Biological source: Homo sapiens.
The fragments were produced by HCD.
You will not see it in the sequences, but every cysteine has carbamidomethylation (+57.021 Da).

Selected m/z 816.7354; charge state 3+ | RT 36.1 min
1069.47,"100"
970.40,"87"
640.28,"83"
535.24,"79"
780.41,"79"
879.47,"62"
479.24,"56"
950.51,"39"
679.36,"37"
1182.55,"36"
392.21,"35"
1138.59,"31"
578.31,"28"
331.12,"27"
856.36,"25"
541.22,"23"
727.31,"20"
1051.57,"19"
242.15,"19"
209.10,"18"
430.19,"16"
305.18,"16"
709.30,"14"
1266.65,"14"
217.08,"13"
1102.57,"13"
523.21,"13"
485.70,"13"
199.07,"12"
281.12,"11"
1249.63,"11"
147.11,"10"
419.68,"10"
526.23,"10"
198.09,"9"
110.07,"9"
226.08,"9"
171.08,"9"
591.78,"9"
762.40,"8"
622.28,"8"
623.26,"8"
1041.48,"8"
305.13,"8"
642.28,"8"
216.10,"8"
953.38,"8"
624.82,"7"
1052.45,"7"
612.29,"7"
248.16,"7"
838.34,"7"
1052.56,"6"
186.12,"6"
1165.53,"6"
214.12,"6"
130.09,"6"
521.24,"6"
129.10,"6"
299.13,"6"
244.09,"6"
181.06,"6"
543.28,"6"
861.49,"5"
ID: HANSMVSENVIQSTAVTTVSSGTK
How sure: almost certain
Close rivals: none found
Theoretical neutral mass: 2447.1962 Da
Error: -4.8 ppm
Bonds covered: 19 of 23
Organism: Homo sapiens
Labelled peaks:
1069.47,"100" "b10"
970.40,"87" "b9"
640.28,"83" "b6"
535.24,"79" "b10++"
780.41,"79" "y8"
879.47,"62" "y9"
479.24,"56" "y5"
950.51,"39" "y10"
679.36,"37" "y7"
1182.55,"36" "b11"
392.21,"35" "y4"
1138.59,"31" "y12"
578.31,"28" "y6"
331.12,"27" "internal SEN"
856.36,"25" "b8"
541.22,"23" "b5"
727.31,"20" "b7"
1051.57,"19" "?"
242.15,"19" "internal IQ"
209.10,"18" "b2"
430.19,"16" "internal VSEN"
305.18,"16" "y3"
709.30,"14" "b7-H2O"
1266.65,"14" "y13"
217.08,"13" "internal SE"
1102.57,"13" "?"
523.21,"13" "b5-H2O"
485.70,"13" "b9++"
199.07,"12" "internal SE-H2O"
281.12,"11" "?"
1249.63,"11" "y13-NH3"
147.11,"10" "y1"
419.68,"10" "b8-H2O++"
526.23,"10" "b10-H2O++"
198.09,"9" "internal QS-H2O"
110.07,"9" "H immonium"
226.08,"9" "internal EN-H2O"
171.08,"9" "?"
591.78,"9" "b11++"
762.40,"8" "y8-H2O"
622.28,"8" "b6-H2O"
623.26,"8" "b6-NH3"
1041.48,"8" "a10"
305.13,"8" "b3-H2O"
642.28,"8" "?"
216.10,"8" "internal QS"
953.38,"8" "b9-NH3"
624.82,"7" "y13-H2O++"
1052.45,"7" "?"
612.29,"7" "a6"
248.16,"7" "y2"
838.34,"7" "b8-H2O"
1052.56,"6" "?"
186.12,"6" "internal NV-CO"
1165.53,"6" "b11-NH3"
214.12,"6" "internal NV"
130.09,"6" "y1-NH3"
521.24,"6" "?"
129.10,"6" "y1-H2O"
299.13,"6" "?"
244.09,"6" "internal EN"
181.06,"6" "?"
543.28,"6" "?"
861.49,"5" "?"